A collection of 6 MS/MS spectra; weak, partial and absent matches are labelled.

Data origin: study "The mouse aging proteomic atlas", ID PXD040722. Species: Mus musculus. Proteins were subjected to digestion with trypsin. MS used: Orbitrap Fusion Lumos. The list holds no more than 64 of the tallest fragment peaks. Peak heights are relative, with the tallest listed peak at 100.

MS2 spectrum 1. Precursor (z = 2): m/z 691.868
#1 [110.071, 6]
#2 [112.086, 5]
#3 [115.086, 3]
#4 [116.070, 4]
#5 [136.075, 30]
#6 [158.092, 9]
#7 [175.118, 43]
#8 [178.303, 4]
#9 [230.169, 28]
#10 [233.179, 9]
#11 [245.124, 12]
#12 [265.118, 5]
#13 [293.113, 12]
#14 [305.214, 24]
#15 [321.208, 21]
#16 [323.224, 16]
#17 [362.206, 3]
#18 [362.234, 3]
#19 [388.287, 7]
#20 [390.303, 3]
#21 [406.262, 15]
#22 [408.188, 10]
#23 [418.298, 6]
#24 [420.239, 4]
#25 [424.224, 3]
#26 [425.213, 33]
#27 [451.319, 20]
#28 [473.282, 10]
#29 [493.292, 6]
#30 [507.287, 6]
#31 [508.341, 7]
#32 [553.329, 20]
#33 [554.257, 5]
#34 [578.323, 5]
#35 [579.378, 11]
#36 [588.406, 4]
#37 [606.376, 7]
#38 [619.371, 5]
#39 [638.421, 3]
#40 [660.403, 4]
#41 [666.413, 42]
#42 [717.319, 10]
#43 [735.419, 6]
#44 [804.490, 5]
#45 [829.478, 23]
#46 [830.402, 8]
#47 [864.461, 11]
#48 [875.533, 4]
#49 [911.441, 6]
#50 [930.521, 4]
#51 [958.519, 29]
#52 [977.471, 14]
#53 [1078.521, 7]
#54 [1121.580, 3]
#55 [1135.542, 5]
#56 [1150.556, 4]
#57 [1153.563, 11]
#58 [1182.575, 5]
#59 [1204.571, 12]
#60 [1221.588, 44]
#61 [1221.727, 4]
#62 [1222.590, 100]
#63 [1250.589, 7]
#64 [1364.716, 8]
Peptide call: [TMTpro]-TFLYEYSR (99%)
Matched intensity: 43%
From protein: Albumin (Alb, P07724)
Peak labels:
#1 [110.071, 6] <unknown>
#2 [112.086, 5] <imm R-NH3>
#3 [115.086, 3] <unknown>
#4 [116.070, 4] <unknown>
#5 [136.075, 30] <imm Y>
#6 [158.092, 9] <y1-NH3>
#7 [175.118, 43] <y1>
#8 [178.303, 4] <unknown>
#9 [230.169, 28] <unknown>
#10 [233.179, 9] <unknown>
#11 [245.124, 12] <y2-NH3>
#12 [265.118, 5] <unknown>
#13 [293.113, 12] <unknown>
#14 [305.214, 24] <cleaved tag>
#15 [321.208, 21] <unknown>
#16 [323.224, 16] <unknown>
#17 [362.206, 3] <unknown>
#18 [362.234, 3] <unknown>
#19 [388.287, 7] <unknown>
#20 [390.303, 3] <unknown>
#21 [406.262, 15] <b1>
#22 [408.188, 10] <y3-NH3>
#23 [418.298, 6] <unknown>
#24 [420.239, 4] <unknown>
#25 [424.224, 3] <int FLY>
#26 [425.213, 33] <y3>
#27 [451.319, 20] <unknown>
#28 [473.282, 10] <unknown>
#29 [493.292, 6] <unknown>
#30 [507.287, 6] <unknown>
#31 [508.341, 7] <unknown>
#32 [553.329, 20] <b2>
#33 [554.257, 5] <y4>
#34 [578.323, 5] <unknown>
#35 [579.378, 11] <unknown>
#36 [588.406, 4] <unknown>
#37 [606.376, 7] <unknown>
#38 [619.371, 5] <unknown>
#39 [638.421, 3] <a3>
#40 [660.403, 4] <unknown>
#41 [666.413, 42] <b3>
#42 [717.319, 10] <y5>
#43 [735.419, 6] <unknown>
#44 [804.490, 5] <unknown>
#45 [829.478, 23] <b4>
#46 [830.402, 8] <y6>
#47 [864.461, 11] <unknown>
#48 [875.533, 4] <unknown>
#49 [911.441, 6] <unknown>
#50 [930.521, 4] <a5>
#51 [958.519, 29] <b5>
#52 [977.471, 14] <y7>
#53 [1078.521, 7] <unknown>
#54 [1121.580, 3] <b6>
#55 [1135.542, 5] <unknown>
#56 [1150.556, 4] <unknown>
#57 [1153.563, 11] <unknown>
#58 [1182.575, 5] <unknown>
#59 [1204.571, 12] <unknown>
#60 [1221.588, 44] <unknown>
#61 [1221.727, 4] <unknown>
#62 [1222.590, 100] <unknown>
#63 [1250.589, 7] <unknown>
#64 [1364.716, 8] <unknown>

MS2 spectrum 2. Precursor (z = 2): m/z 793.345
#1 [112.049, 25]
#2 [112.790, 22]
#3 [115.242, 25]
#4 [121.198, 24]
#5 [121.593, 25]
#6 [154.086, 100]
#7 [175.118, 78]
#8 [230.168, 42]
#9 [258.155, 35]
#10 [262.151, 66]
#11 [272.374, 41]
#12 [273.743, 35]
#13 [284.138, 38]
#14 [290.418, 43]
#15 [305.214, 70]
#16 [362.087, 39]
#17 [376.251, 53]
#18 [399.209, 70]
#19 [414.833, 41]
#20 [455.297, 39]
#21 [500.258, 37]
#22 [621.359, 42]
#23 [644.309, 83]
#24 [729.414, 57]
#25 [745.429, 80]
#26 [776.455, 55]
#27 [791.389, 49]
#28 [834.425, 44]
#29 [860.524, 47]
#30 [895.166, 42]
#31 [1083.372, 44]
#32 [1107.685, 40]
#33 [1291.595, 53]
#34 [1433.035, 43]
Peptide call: [+304.2071]-AAGDGDC[+45.9877]GSTHSR at M+2 (60%); alternatively something unlisted (40%)
Peak labels:
#1 [112.049, 25] <unknown>
#2 [112.790, 22] <unknown>
#3 [115.242, 25] <unknown>
#4 [121.198, 24] <unknown>
#5 [121.593, 25] <unknown>
#6 [154.086, 100] <unknown>
#7 [175.118, 78] <y1>
#8 [230.168, 42] <unknown>
#9 [258.155, 35] <unknown>
#10 [262.151, 66] <y2>
#11 [272.374, 41] <unknown>
#12 [273.743, 35] <unknown>
#13 [284.138, 38] <unknown>
#14 [290.418, 43] <unknown>
#15 [305.214, 70] <cleaved tag>
#16 [362.087, 39] <unknown>
#17 [376.251, 53] <b1>
#18 [399.209, 70] <y3>
#19 [414.833, 41] <unknown>
#20 [455.297, 39] <unknown>
#21 [500.258, 37] <y4>
#22 [621.359, 42] <unknown>
#23 [644.309, 83] <y6>
#24 [729.414, 57] <unknown>
#25 [745.429, 80] <unknown>
#26 [776.455, 55] <unknown>
#27 [791.389, 49] <b6>
#28 [834.425, 44] <unknown>
#29 [860.524, 47] <unknown>
#30 [895.166, 42] <unknown>
#31 [1083.372, 44] <unknown>
#32 [1107.685, 40] <unknown>
#33 [1291.595, 53] <unknown>
#34 [1433.035, 43] <unknown>

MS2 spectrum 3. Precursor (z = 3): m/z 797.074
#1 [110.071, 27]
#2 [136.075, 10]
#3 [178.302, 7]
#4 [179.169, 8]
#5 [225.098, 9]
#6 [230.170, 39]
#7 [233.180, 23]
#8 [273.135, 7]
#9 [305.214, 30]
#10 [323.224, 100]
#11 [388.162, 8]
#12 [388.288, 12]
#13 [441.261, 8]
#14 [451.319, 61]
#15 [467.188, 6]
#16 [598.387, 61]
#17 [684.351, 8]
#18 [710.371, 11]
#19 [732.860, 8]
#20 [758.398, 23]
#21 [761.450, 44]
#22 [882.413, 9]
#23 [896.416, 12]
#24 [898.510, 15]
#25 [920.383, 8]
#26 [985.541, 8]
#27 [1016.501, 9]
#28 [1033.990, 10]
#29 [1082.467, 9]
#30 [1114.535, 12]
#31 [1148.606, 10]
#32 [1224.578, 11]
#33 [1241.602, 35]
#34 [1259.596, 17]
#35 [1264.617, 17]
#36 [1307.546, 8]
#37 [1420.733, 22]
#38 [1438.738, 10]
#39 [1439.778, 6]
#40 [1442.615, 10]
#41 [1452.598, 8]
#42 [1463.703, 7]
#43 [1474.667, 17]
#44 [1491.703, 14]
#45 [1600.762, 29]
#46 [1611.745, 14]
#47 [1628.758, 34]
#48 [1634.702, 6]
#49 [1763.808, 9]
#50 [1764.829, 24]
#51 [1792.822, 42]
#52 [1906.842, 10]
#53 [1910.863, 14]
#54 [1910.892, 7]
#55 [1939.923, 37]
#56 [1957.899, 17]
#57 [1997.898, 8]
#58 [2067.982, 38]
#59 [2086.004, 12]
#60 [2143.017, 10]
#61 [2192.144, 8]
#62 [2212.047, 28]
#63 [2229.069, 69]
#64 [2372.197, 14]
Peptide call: [TMTpro]-Q[Ammonia-loss]SPASPDRDYSHYFK[TMTpro] (70%); alternatively something unlisted (30%)
Peak labels:
#1 [110.071, 27] <imm H>
#2 [136.075, 10] <imm Y>
#3 [178.302, 7] <unknown>
#4 [179.169, 8] <unknown>
#5 [225.098, 9] <unknown>
#6 [230.170, 39] <unknown>
#7 [233.180, 23] <unknown>
#8 [273.135, 7] <unknown>
#9 [305.214, 30] <cleaved tag>
#10 [323.224, 100] <unknown>
#11 [388.162, 8] <int YSH>
#12 [388.288, 12] <unknown>
#13 [441.261, 8] <unknown>
#14 [451.319, 61] <y1>
#15 [467.188, 6] <unknown>
#16 [598.387, 61] <y2>
#17 [684.351, 8] <unknown>
#18 [710.371, 11] <y8++>
#19 [732.860, 8] <unknown>
#20 [758.398, 23] <b5>
#21 [761.450, 44] <y3>
#22 [882.413, 9] <unknown>
#23 [896.416, 12] <b13++>
#24 [898.510, 15] <y4>
#25 [920.383, 8] <unknown>
#26 [985.541, 8] <y5>
#27 [1016.501, 9] <unknown>
#28 [1033.990, 10] <unknown>
#29 [1082.467, 9] <unknown>
#30 [1114.535, 12] <unknown>
#31 [1148.606, 10] <y6>
#32 [1224.578, 11] <b9-NH3>
#33 [1241.602, 35] <b9>
#34 [1259.596, 17] <unknown>
#35 [1264.617, 17] <unknown>
#36 [1307.546, 8] <unknown>
#37 [1420.733, 22] <unknown>
#38 [1438.738, 10] <unknown>
#39 [1439.778, 6] <unknown>
#40 [1442.615, 10] <unknown>
#41 [1452.598, 8] <unknown>
#42 [1463.703, 7] <a11>
#43 [1474.667, 17] <b11-NH3>
#44 [1491.703, 14] <b11>
#45 [1600.762, 29] <a12>
#46 [1611.745, 14] <b12-NH3>
#47 [1628.758, 34] <b12>
#48 [1634.702, 6] <unknown>
#49 [1763.808, 9] <unknown>
#50 [1764.829, 24] <unknown>
#51 [1792.822, 42] <unknown>
#52 [1906.842, 10] <unknown>
#53 [1910.863, 14] <unknown>
#54 [1910.892, 7] <unknown>
#55 [1939.923, 37] <unknown>
#56 [1957.899, 17] <unknown>
#57 [1997.898, 8] <unknown>
#58 [2067.982, 38] <unknown>
#59 [2086.004, 12] <unknown>
#60 [2143.017, 10] <unknown>
#61 [2192.144, 8] <unknown>
#62 [2212.047, 28] <unknown>
#63 [2229.069, 69] <unknown>
#64 [2372.197, 14] <unknown>

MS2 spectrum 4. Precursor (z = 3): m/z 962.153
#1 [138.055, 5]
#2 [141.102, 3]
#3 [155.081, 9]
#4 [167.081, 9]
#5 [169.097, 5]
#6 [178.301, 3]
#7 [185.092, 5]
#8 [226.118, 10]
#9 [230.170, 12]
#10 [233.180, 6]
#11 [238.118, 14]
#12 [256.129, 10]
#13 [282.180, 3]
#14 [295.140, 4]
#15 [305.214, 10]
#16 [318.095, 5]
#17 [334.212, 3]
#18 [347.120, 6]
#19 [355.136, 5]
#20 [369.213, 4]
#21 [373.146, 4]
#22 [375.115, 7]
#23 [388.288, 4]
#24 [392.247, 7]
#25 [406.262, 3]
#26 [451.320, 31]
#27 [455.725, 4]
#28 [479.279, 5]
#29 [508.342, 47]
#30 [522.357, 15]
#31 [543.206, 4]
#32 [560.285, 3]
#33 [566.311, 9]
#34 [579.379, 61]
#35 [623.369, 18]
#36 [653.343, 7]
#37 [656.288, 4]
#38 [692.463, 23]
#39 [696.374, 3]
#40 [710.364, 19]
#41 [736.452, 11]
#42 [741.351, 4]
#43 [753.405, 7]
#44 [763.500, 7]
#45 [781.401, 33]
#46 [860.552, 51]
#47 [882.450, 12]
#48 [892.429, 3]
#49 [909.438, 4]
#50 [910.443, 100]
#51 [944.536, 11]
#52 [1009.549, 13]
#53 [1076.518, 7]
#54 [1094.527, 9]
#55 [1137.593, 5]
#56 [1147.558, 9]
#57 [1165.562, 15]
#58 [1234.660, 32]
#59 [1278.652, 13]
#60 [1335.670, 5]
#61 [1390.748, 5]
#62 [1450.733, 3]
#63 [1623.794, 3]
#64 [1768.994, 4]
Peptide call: [+304.2071]-SSSSGAEPSALGGGGGSPGAC[+45.9877]PALGAK[+304.2071] (90%)
From protein: Reticulon-3 (Rtn3, Q9ES97)
Peak labels:
#1 [138.055, 5] <unknown>
#2 [141.102, 3] <int PA-CO>
#3 [155.081, 9] <int PG>
#4 [167.081, 9] <int PS-H2O>
#5 [169.097, 5] <int PA>
#6 [178.301, 3] <unknown>
#7 [185.092, 5] <int PS>
#8 [226.118, 10] <int PGA>
#9 [230.170, 12] <unknown>
#10 [233.180, 6] <unknown>
#11 [238.118, 14] <int PSA-H2O>
#12 [256.129, 10] <int PSA>
#13 [282.180, 3] <int PAL>
#14 [295.140, 4] <unknown>
#15 [305.214, 10] <cleaved tag>
#16 [318.095, 5] <int AC[+45.9877]P>
#17 [334.212, 3] <unknown>
#18 [347.120, 6] <unknown>
#19 [355.136, 5] <unknown>
#20 [369.213, 4] <int PSAL>
#21 [373.146, 4] <unknown>
#22 [375.115, 7] <int PGAC[+45.9877]>
#23 [388.288, 4] <unknown>
#24 [392.247, 7] <b1>
#25 [406.262, 3] <unknown>
#26 [451.320, 31] <y1>
#27 [455.725, 4] <unknown>
#28 [479.279, 5] <b2>
#29 [508.342, 47] <unknown>
#30 [522.357, 15] <y2>
#31 [543.206, 4] <int PGAC[+45.9877]PA>
#32 [560.285, 3] <unknown>
#33 [566.311, 9] <b3>
#34 [579.379, 61] <y3>
#35 [623.369, 18] <unknown>
#36 [653.343, 7] <b4>
#37 [656.288, 4] <unknown>
#38 [692.463, 23] <y4>
#39 [696.374, 3] <unknown>
#40 [710.364, 19] <b5>
#41 [736.452, 11] <unknown>
#42 [741.351, 4] <unknown>
#43 [753.405, 7] <a6>
#44 [763.500, 7] <y5>
#45 [781.401, 33] <b6>
#46 [860.552, 51] <y6>
#47 [882.450, 12] <a7>
#48 [892.429, 3] <b7-H2O>
#49 [909.438, 4] <unknown>
#50 [910.443, 100] <b7>
#51 [944.536, 11] <unknown>
#52 [1009.549, 13] <y7>
#53 [1076.518, 7] <b9-H2O>
#54 [1094.527, 9] <b9>
#55 [1137.593, 5] <unknown>
#56 [1147.558, 9] <b10-H2O>
#57 [1165.562, 15] <b10>
#58 [1234.660, 32] <y10>
#59 [1278.652, 13] <b11>
#60 [1335.670, 5] <b12>
#61 [1390.748, 5] <unknown>
#62 [1450.733, 3] <unknown>
#63 [1623.794, 3] <unknown>
#64 [1768.994, 4] <unknown>

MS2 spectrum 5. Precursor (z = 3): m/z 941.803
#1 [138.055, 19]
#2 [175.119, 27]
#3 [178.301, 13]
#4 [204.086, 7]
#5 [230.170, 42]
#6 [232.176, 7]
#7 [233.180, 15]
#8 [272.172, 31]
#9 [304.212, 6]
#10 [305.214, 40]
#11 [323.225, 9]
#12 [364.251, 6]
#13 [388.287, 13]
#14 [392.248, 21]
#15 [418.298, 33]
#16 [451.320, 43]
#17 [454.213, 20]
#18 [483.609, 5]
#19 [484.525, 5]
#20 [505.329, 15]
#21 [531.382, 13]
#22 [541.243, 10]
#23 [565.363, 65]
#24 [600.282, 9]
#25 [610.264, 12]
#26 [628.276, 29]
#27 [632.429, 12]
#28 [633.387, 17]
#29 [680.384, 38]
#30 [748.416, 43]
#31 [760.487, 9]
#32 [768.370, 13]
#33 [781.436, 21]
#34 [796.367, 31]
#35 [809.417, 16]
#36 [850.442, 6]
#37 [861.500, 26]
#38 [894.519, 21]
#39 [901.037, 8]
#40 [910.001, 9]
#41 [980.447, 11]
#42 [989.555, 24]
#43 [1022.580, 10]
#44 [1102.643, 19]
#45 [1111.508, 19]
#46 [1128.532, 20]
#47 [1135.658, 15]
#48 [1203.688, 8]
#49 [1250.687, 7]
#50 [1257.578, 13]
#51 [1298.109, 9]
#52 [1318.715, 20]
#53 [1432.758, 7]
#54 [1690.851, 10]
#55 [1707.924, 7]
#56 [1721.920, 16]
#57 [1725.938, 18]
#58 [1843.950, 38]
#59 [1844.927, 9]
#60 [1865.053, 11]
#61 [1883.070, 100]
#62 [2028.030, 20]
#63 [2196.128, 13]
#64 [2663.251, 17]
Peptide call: [+304.2071]-C[+45.9877]SSPAPSPGK[+304.2071]EW[+3.9949]EEYTQIR (40%); alternatively something unlisted (60%)
Peak labels:
#1 [138.055, 19] <unknown>
#2 [175.119, 27] <y1>
#3 [178.301, 13] <unknown>
#4 [204.086, 7] <unknown>
#5 [230.170, 42] <unknown>
#6 [232.176, 7] <unknown>
#7 [233.180, 15] <unknown>
#8 [272.172, 31] <unknown>
#9 [304.212, 6] <unknown>
#10 [305.214, 40] <cleaved tag>
#11 [323.225, 9] <unknown>
#12 [364.251, 6] <unknown>
#13 [388.287, 13] <unknown>
#14 [392.248, 21] <unknown>
#15 [418.298, 33] <unknown>
#16 [451.320, 43] <unknown>
#17 [454.213, 20] <b1>
#18 [483.609, 5] <unknown>
#19 [484.525, 5] <unknown>
#20 [505.329, 15] <unknown>
#21 [531.382, 13] <unknown>
#22 [541.243, 10] <b2>
#23 [565.363, 65] <unknown>
#24 [600.282, 9] <a3>
#25 [610.264, 12] <b3-H2O>
#26 [628.276, 29] <b3>
#27 [632.429, 12] <unknown>
#28 [633.387, 17] <unknown>
#29 [680.384, 38] <unknown>
#30 [748.416, 43] <unknown>
#31 [760.487, 9] <unknown>
#32 [768.370, 13] <a5>
#33 [781.436, 21] <unknown>
#34 [796.367, 31] <b5>
#35 [809.417, 16] <y6>
#36 [850.442, 6] <unknown>
#37 [861.500, 26] <unknown>
#38 [894.519, 21] <unknown>
#39 [901.037, 8] <unknown>
#40 [910.001, 9] <unknown>
#41 [980.447, 11] <b7>
#42 [989.555, 24] <unknown>
#43 [1022.580, 10] <unknown>
#44 [1102.643, 19] <unknown>
#45 [1111.508, 19] <y8-NH3>
#46 [1128.532, 20] <y8>
#47 [1135.658, 15] <unknown>
#48 [1203.688, 8] <unknown>
#49 [1250.687, 7] <unknown>
#50 [1257.578, 13] <y9>
#51 [1298.109, 9] <unknown>
#52 [1318.715, 20] <unknown>
#53 [1432.758, 7] <unknown>
#54 [1690.851, 10] <unknown>
#55 [1707.924, 7] <unknown>
#56 [1721.920, 16] <unknown>
#57 [1725.938, 18] <unknown>
#58 [1843.950, 38] <y12>
#59 [1844.927, 9] <unknown>
#60 [1865.053, 11] <unknown>
#61 [1883.070, 100] <unknown>
#62 [2028.030, 20] <y14>
#63 [2196.128, 13] <y16>
#64 [2663.251, 17] <unknown>

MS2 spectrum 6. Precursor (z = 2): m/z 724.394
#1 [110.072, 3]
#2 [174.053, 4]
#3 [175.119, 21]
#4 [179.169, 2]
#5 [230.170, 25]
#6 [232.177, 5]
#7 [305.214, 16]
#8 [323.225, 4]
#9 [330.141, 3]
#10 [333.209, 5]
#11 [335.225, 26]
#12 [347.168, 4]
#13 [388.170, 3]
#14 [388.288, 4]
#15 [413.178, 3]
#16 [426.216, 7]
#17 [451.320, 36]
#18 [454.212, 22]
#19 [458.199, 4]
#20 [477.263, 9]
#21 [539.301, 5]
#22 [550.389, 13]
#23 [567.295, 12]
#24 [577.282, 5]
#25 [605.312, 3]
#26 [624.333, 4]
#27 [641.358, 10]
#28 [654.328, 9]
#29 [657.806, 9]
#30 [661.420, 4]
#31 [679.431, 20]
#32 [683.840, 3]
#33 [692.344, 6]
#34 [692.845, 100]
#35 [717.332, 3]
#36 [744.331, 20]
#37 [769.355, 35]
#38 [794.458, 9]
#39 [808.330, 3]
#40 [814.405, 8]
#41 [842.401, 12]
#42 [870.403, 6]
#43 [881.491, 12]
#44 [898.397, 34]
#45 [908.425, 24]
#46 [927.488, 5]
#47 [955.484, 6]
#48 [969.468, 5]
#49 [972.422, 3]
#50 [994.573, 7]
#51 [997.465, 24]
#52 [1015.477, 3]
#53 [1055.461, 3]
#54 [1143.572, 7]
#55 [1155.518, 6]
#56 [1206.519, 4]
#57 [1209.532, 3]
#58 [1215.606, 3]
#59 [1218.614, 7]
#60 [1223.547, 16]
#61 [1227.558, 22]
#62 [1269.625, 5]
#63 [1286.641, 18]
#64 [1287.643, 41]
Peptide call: [+304.2071]-C[+45.9877]LSDEVK[+304.2071] (90%)
From protein: Guanine nucleotide-binding protein subunit alpha-11 (Gna11, P21278)
Peak labels:
#1 [110.072, 3] <unknown>
#2 [174.053, 4] <unknown>
#3 [175.119, 21] <unknown>
#4 [179.169, 2] <unknown>
#5 [230.170, 25] <unknown>
#6 [232.177, 5] <unknown>
#7 [305.214, 16] <cleaved tag>
#8 [323.225, 4] <unknown>
#9 [330.141, 3] <unknown>
#10 [333.209, 5] <unknown>
#11 [335.225, 26] <unknown>
#12 [347.168, 4] <unknown>
#13 [388.170, 3] <unknown>
#14 [388.288, 4] <unknown>
#15 [413.178, 3] <unknown>
#16 [426.216, 7] <a1>
#17 [451.320, 36] <y1>
#18 [454.212, 22] <b1>
#19 [458.199, 4] <unknown>
#20 [477.263, 9] <unknown>
#21 [539.301, 5] <a2>
#22 [550.389, 13] <y2>
#23 [567.295, 12] <b2>
#24 [577.282, 5] <unknown>
#25 [605.312, 3] <unknown>
#26 [624.333, 4] <unknown>
#27 [641.358, 10] <unknown>
#28 [654.328, 9] <b3>
#29 [657.806, 9] <unknown>
#30 [661.420, 4] <y3-H2O>
#31 [679.431, 20] <y3>
#32 [683.840, 3] <unknown>
#33 [692.344, 6] <unknown>
#34 [692.845, 100] <unknown>
#35 [717.332, 3] <unknown>
#36 [744.331, 20] <unknown>
#37 [769.355, 35] <b4>
#38 [794.458, 9] <y4>
#39 [808.330, 3] <unknown>
#40 [814.405, 8] <unknown>
#41 [842.401, 12] <unknown>
#42 [870.403, 6] <a5>
#43 [881.491, 12] <y5>
#44 [898.397, 34] <b5>
#45 [908.425, 24] <unknown>
#46 [927.488, 5] <unknown>
#47 [955.484, 6] <unknown>
#48 [969.468, 5] <a6>
#49 [972.422, 3] <unknown>
#50 [994.573, 7] <y6>
#51 [997.465, 24] <b6>
#52 [1015.477, 3] <unknown>
#53 [1055.461, 3] <unknown>
#54 [1143.572, 7] <unknown>
#55 [1155.518, 6] <unknown>
#56 [1206.519, 4] <unknown>
#57 [1209.532, 3] <unknown>
#58 [1215.606, 3] <unknown>
#59 [1218.614, 7] <unknown>
#60 [1223.547, 16] <unknown>
#61 [1227.558, 22] <unknown>
#62 [1269.625, 5] <unknown>
#63 [1286.641, 18] <unknown>
#64 [1287.643, 41] <unknown>